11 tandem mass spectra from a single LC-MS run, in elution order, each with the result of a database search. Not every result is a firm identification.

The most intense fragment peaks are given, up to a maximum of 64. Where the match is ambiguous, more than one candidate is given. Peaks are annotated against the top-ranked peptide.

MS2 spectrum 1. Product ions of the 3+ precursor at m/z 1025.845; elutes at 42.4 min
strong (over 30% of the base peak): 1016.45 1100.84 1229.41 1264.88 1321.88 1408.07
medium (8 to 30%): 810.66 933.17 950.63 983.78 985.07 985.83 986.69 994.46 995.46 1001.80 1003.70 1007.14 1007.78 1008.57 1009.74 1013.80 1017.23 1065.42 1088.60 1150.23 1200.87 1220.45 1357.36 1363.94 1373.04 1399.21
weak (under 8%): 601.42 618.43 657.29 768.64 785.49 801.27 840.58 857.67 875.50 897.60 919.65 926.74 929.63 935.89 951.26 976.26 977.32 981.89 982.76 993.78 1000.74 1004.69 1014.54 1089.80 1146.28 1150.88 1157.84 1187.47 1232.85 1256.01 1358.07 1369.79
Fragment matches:
785.49: y8
1088.60: y11 +STD
1187.47: y12 +V
950.63: y19^2+
1065.42: y22^2+ +ASA
1100.84: y23^2+ +A
1150.23: y24^2+ +V
1229.41: y26^2+ +GT
1264.88: y27^2+ +A
1321.88: y28^2+ +N
1357.36: y29^2+ +A
1408.07: y30^2+ +T
618.43: b6
875.50: b9 +GTV
994.46: b21^2+
1373.04: b29^2+
985.07: b21-18^2+
1363.94: b29-18^2+
985.83: y20^2+ or b21-17^2+
1200.87: y25^2+ or b25-18^2+
1089.80: y11 isotope
Match: IFTANAGTVAASAPERDAGSVSTDQPTGAPSK picked at isotope +1 [99%]
Mods: none | Monoisotopic mass: 3073.4952 Da | Bonds covered: 13 of 31 | Residues the ladder does not order: I1-F2, G7-T8, A11-A13, P14-S20, S22-D24, Q25-A29, P30-K32

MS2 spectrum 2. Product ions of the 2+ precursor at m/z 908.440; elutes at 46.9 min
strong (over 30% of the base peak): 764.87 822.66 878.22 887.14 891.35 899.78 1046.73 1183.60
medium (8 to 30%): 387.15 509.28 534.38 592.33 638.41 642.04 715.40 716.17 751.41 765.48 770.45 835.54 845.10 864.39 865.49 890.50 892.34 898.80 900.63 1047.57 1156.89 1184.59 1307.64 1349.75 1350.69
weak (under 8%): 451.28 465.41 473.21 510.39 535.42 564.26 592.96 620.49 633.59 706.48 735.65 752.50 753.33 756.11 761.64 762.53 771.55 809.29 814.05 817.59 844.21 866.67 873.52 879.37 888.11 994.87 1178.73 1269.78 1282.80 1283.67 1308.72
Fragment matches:
509.28: y5
638.41: y6 +E
751.41: y7 +I
822.66: y8 +A
1046.73: y10 +HS
1183.60: y11 +H
592.33: y11^2+
1282.80: y12 +V
642.04: y12^2+
715.40: y13^2+ +F
764.87: y14^2+ +V
387.15: b3 +(carb)-EDV
534.38: b4 +F
770.45: b6 +VH
1178.73: b10
1307.64: b11 +E
835.54: b15^2+
620.49: y6-18
899.78: precursor-18^2+
510.39: y5 isotope
535.42: b4 isotope
771.55: b6 isotope
1184.59: y11 isotope
1283.67: y12 isotope
1308.72: b11 isotope
Match: (carb)-EDVFVHHSAIEGTGFK [80%]

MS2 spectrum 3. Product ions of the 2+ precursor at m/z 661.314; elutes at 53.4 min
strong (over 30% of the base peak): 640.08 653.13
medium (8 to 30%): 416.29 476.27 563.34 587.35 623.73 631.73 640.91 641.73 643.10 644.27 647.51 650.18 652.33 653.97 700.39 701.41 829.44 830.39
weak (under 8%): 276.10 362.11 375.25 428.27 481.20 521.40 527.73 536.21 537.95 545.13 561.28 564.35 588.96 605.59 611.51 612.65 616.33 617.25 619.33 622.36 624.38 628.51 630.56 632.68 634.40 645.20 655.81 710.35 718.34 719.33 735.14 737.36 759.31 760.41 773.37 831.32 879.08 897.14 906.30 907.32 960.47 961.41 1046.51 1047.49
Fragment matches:
416.29: y4
563.34: y5 +F
700.39: y6 +H
829.44: y7 +E
960.47: y8 +M
362.11: b3 +(carb)-GFN
622.36: b5 +ME
759.31: b6 +H
906.30: b7 +F
476.27: b4-17
652.33: precursor-18^2+
653.13: precursor-17^2+
564.35: y5 isotope
701.41: y6 isotope
907.32: b7 isotope
Match: (carb)-GFNMEHFGAIR [70%]

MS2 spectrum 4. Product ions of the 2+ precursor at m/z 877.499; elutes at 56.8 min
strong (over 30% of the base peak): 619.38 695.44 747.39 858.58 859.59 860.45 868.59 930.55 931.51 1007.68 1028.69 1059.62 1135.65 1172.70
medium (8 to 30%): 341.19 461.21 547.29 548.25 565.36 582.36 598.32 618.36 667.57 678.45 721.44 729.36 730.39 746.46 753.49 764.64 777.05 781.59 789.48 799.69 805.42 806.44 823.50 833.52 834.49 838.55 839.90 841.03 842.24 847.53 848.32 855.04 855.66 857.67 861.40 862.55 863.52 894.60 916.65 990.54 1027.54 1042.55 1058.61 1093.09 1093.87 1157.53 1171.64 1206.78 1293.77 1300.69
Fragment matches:
461.21: y4
548.25: y5 +S
619.38: y6 +A
747.39: y7 +Q
860.45: y8 +L
931.51: y9 +A
1059.62: y10 +Q
1172.70: y11 +L
1300.69: y12 +Q
764.64: y14^2+ +NL
341.19: b3 +ILN
582.36: b5 +LQ
695.44: b6 +L
823.50: b7 +Q
894.60: b8 +A
1007.68: b9 +L
1135.65: b10 +Q
1206.78: b11 +A
1293.77: b12 +S
729.36: y7-18
730.39: y7-17
1042.55: y10-17
565.36: b5-17
678.45: b6-17
805.42: b7-18
806.44: b7-17
990.54: b9-17
667.57: a6
868.59: precursor-18^2+
861.40: y8 isotope
Match: ILNLQLQALQASN(deam)QAK [50%]; ILNLQLQALQASNQ(deam)AK [45%]

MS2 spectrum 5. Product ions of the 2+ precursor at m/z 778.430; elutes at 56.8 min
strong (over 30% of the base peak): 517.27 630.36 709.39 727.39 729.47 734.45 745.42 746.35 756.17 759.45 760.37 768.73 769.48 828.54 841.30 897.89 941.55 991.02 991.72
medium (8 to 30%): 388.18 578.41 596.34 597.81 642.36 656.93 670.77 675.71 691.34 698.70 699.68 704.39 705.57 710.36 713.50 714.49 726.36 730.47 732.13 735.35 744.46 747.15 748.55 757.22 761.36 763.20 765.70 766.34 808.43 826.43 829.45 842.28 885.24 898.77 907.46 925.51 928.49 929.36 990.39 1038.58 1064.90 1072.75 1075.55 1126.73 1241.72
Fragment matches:
388.18: y3 +NVR
517.27: y4 +E
630.36: y5 +L
729.47: y6 +V
828.54: y7 +V
941.55: y8 +I
1126.73: y10 +GQ
1241.72: y11 +D
656.93: y12^2+ +A
713.50: y13^2+ +L
727.39: b7
826.43: b8 +V
925.51: b9 +V
1038.58: b10 +L
596.34: b6-18
709.39: b7-18
808.43: b8-18
907.46: b9-18
768.73: precursor-18^2+
730.47: y6 isotope
829.45: y7 isotope
Match: ELADGQIVVLENVR picked at isotope +1 [99%]
Mods: none | Monoisotopic mass: 1553.8413 Da | Bonds covered: 10 of 13 | Residues the ladder does not order: G5-Q6, N12-R14

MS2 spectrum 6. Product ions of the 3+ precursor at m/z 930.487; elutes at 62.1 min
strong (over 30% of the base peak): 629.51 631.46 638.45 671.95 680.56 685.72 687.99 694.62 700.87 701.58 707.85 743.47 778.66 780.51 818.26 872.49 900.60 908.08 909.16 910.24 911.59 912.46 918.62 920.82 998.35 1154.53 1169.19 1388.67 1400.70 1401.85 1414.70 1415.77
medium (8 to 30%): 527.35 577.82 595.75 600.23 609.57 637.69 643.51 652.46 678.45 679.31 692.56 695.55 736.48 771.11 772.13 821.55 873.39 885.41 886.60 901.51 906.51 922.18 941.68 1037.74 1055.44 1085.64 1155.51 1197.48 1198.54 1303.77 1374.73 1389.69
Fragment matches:
1154.53: y10
577.82: y10^2+
1414.70: y12 +PY
707.85: y12^2+
743.47: y13^2+ +A
1303.77: b12
652.46: b12^2+
1374.73: b13 +A
687.99: b13^2+
818.26: b15^2+ +PY
643.51: b12-18^2+
736.48: y6 or b14^2+
1155.51: y10 isotope
1415.77: y12 isotope
Match: EINPHTIQVSLAAPYPGTYLYNQAK picked at isotope +1 [90%]
Mods: none | Monoisotopic mass: 2787.4232 Da | Bonds covered: 3 of 24 | Residues the ladder does not order: E1-A12, P14-Y15, P16-K25

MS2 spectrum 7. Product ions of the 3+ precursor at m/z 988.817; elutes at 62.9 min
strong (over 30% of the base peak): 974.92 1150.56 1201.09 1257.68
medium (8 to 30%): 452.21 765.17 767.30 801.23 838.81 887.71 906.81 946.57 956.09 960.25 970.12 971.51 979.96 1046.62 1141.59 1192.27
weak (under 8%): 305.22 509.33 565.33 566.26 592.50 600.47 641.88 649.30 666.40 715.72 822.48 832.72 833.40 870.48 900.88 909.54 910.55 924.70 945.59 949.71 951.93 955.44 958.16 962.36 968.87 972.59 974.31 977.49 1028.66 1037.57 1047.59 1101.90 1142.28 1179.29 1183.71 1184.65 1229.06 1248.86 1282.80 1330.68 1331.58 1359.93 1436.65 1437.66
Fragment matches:
509.33: y5
909.54: y9
1046.62: y10 +H
1183.71: y11 +H
592.50: y11^2+
1282.80: y12 +V
765.17: y14^2+ +VF
979.96: y18^2+
1101.90: y20^2+ +ED
767.30: y21^3+ +P
1330.68: y24^2+ +FIT
906.81: y25^3+ +G
305.22: b3 +(carb)-GFG
565.33: b5 +FI
666.40: b6 +T
1436.65: b13
960.25: b17^2+
452.21: y4 or b4
838.81: y23^3+ or b23^3+
910.55: y9 isotope
1047.59: y10 isotope
1184.65: y11 isotope
1437.66: b13 isotope
Match: (carb)-GFGFITPEDGKEDVFVHHSAIEGTGFK [80%]

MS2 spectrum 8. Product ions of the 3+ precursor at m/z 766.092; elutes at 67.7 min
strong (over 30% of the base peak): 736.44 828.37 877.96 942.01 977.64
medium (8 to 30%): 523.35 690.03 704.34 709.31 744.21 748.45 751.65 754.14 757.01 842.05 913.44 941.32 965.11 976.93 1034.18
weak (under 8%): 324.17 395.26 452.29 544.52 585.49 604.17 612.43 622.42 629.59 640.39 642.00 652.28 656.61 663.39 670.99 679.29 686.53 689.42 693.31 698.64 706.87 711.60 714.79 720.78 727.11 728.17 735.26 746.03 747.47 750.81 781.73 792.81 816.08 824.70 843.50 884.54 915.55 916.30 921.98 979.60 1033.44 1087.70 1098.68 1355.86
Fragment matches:
679.29: y13^2+
744.21: y14^2+ +E
828.37: y16^2+ +PA
877.96: y17^2+ +V
913.44: y18^2+ +A
941.32: y19^2+ +G
976.93: y20^2+ +A
640.39: b7
915.55: y9-17
324.17: b3-18
395.26: b4-18
452.29: b5-18
523.35: b6-18
709.31: a8
Match: EVLAGAVPAEVIGRLEQGAASTR picked at isotope +2 [75%]; EVLAGAVPAEVIGRLEQ(deam)GAASTR picked at isotope +1 [20%]

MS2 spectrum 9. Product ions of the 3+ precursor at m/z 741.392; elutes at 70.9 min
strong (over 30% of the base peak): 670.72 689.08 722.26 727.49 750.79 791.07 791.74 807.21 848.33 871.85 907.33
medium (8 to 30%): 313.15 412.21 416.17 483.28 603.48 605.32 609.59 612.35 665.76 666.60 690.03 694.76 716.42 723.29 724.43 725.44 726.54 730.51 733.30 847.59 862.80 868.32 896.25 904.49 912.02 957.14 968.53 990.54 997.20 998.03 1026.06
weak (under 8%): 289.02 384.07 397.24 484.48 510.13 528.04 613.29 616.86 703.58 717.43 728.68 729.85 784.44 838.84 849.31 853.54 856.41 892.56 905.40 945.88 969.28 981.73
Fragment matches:
603.48: y5
609.59: y11^2+
722.26: y13^2+ +LL
791.07: y14^2+ +H
847.59: y15^2+ +I
904.49: y16^2+ +L
997.20: y18^2+ +GE
689.08: y19^3+ +A
416.17: b4
892.56: b8
868.32: b16^2+
856.41: y7-18
665.76: y12^2+ or b13-18^2+
Match: (carb)-DAGELIHLLAQGSDRDTVLR [65%]

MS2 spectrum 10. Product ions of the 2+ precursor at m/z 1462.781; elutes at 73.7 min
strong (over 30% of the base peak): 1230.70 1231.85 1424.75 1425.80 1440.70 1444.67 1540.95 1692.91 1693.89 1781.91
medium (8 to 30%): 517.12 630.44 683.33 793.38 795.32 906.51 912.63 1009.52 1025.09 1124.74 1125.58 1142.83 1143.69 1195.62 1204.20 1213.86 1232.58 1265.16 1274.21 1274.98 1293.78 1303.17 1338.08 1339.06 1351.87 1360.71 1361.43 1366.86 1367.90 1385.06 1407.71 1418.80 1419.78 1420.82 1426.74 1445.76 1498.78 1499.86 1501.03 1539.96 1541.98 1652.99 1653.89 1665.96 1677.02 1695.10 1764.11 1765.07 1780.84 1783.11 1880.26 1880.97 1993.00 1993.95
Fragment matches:
630.44: y6
793.38: y7 +Y
906.51: y8 +L
1230.70: y11 +PNI
1424.75: y13 +GH
1652.99: y15 +ID
1781.91: y16 +Q(deam)
1880.97: y17 +V
1274.21: y25^2+
1499.86: b16
1693.89: b18 +GH
1009.52: b21^2+ +PNI
1204.20: b24^2+ +LYL
1360.71: b27^2+ +TPD
1407.71: y13-17
683.33: b8-18
1124.74: b13-18
1303.17: b26^2+ or y26^2+
1125.58: b13-18 isotope
1231.85: y11 isotope
1501.03: b16 isotope
1783.11: y16 isotope
Match: TFAGPGGLTGALVQ(deam)IDGHPNILYLTPDGK picked at isotope +1 [80%]; TFAGPGGLTGALVQIDGHPN(deam)ILYLTPDGK picked at isotope +1 [10%]

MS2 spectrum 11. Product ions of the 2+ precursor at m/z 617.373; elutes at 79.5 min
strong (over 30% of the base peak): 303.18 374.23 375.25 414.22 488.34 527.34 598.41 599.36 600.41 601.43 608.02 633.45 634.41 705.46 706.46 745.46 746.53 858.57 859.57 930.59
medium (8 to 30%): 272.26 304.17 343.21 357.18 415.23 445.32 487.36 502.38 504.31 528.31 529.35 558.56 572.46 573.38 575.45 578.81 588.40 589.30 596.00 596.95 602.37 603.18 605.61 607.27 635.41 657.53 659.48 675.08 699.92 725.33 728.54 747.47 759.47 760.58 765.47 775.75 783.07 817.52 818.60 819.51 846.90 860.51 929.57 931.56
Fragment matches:
633.45: y5
746.53: y6 +L
374.23: y6^2+
859.57: y7 +L
930.59: y8 +A
304.17: b2 +(carb)-FL
488.34: b4 +AL
601.43: b5 +L
357.18: b3-18
602.37: b5 isotope
747.47: y6 isotope
860.51: y7 isotope
931.56: y8 isotope
Match: (carb)-FLALLPYVVR [35%]

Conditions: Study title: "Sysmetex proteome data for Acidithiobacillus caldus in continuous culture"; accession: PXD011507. The sample was sourced from Acidithiobacillus caldus. Acetone-precipitated proteins dissolved in urea/thiourea, reduced with DTT, alkylated with iodoacetamide, digested with LysC then trypsin, desalted on STAGE tips; nano-LC with a 180 min gradient, Orbitrap MS/MS, positive mode, data-dependent acquisition. Conditions of this sample: strain: DSM 8584; genome: GCF_000175575.2; setting: axenic continuous culture, 38 °C; medium: Mackintosh basal salt medium with 5 mM potassium tetrathionate, pH 2.0. Cleavage enzyme: trypsin. Spectra were recorded on LTQ Orbitrap Elite using CID fragmentation. Expect fragment mass errors of up to 0.5 m/z.